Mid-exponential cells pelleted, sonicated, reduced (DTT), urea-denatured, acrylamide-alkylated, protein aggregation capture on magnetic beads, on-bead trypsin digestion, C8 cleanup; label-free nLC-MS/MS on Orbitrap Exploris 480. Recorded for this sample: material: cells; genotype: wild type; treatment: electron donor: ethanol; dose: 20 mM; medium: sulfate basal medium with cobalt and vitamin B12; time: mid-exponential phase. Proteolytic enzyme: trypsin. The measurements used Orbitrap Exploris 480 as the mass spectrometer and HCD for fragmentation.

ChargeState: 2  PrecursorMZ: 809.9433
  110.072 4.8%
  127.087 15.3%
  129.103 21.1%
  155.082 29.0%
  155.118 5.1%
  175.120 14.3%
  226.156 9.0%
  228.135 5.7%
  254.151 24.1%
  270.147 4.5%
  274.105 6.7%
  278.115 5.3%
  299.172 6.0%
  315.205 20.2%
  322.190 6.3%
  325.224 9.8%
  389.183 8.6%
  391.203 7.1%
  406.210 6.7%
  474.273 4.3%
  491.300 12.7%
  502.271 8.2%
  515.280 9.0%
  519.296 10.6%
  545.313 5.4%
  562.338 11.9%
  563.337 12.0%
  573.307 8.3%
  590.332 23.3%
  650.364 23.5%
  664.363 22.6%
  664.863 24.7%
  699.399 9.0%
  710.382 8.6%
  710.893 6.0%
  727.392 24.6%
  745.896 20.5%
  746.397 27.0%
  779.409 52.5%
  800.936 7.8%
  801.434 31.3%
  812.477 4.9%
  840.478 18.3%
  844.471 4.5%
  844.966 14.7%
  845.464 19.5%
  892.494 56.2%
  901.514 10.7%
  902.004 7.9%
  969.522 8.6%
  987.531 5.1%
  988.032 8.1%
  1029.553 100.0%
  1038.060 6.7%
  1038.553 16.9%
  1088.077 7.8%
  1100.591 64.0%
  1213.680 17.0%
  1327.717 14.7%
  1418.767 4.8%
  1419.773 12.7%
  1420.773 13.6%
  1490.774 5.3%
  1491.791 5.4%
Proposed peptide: KYNLAHIESGAIFR [very high]
Modified residues: none
Theoretical neutral mass: 1617.8627 Da
Mass error: +5.8 ppm
Cleavages seen: 11 of 13
From protein: Adenylate kinase (adk, A0A4P6I2T3)
Protein positions: 23-36
Observed mass: 1617.872 Da
Residues whose order the peaks leave open: G10-I12
What each peak is: 110.072 -> immonium H, 175.120 -> y1, 228.135 -> int. NL, 274.105 -> int. ESG, 278.115 -> int. YN, 299.172 -> int. NLA, 322.190 -> y2, 389.183 -> b3-NH3, 391.203 -> int. YNL, 406.210 -> b3, 491.300 -> a4, 502.271 -> b4-NH3, 515.280 -> y9^2, 519.296 -> b4, 562.338 -> a5, 563.337 -> y5, 573.307 -> b5-NH3, 590.332 -> b5, 650.364 -> y6, 664.363 -> y12^2, 664.863 -> y12^2 13C, 699.399 -> a6, 727.392 -> b6, 745.896 -> y13^2, 746.397 -> y13^2 13C, 779.409 -> y7, 800.936 -> parent-H2O^2, 801.434 -> parent-NH3^2, 812.477 -> a7, 840.478 -> b7, 892.494 -> y8, 969.522 -> b8, 1029.553 -> y9, 1100.591 -> y10, 1213.680 -> y11, 1327.717 -> y12, 1490.774 -> y13
Probable second peptide in the scan: GPVVTGDLPATPYEKPFVKDPAK [z=3] - 155.082 -> b2, 254.151 -> b3, 315.205 -> y3, 901.514 -> y8, 1418.767 -> y12